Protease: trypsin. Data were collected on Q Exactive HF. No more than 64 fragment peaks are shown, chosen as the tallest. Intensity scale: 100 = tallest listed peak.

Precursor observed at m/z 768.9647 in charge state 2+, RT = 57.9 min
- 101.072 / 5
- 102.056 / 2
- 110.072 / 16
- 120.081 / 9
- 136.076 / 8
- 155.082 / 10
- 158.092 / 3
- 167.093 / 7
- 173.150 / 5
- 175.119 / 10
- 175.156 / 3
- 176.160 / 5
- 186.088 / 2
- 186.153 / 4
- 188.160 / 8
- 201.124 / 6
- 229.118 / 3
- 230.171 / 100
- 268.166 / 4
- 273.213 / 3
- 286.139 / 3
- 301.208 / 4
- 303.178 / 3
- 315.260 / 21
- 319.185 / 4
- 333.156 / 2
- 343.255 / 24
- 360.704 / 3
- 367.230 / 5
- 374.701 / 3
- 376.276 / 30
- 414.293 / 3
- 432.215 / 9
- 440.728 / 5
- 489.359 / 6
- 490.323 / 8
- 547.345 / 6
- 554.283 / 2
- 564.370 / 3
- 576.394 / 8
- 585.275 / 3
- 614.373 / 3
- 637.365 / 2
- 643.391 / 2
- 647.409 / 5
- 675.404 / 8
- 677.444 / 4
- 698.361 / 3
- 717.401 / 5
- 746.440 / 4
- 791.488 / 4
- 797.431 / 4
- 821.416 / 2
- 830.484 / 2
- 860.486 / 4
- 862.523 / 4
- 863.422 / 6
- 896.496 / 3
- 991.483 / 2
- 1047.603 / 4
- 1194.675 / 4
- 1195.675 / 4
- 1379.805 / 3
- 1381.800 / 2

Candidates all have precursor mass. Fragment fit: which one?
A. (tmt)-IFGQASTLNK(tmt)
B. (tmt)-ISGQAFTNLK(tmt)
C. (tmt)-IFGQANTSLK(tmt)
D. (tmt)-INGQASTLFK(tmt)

Pick C, (tmt)-IFGQANTSLK(tmt).

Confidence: 0.99
Identified fragments:
* 230.171 = intact tag
* 376.276 = y1+
* 343.255 = b1+
* 315.260 = a1+
* 120.081 = F immonium
* 675.404 = b4+
* 490.323 = b2+
* 576.394 = y3+
* 489.359 = y2+
* 547.345 = b3+
* 647.409 = a4+
* 101.072 = Q immonium
* 860.486 = b6+
* 862.523 = y6+
* 677.444 = y4+
* 791.488 = y5+
* 1195.675 = y9+ isotope
* 1194.675 = y9+
* 746.440 = b5+
* 1047.603 = y8+
* 333.156 = int. FGQ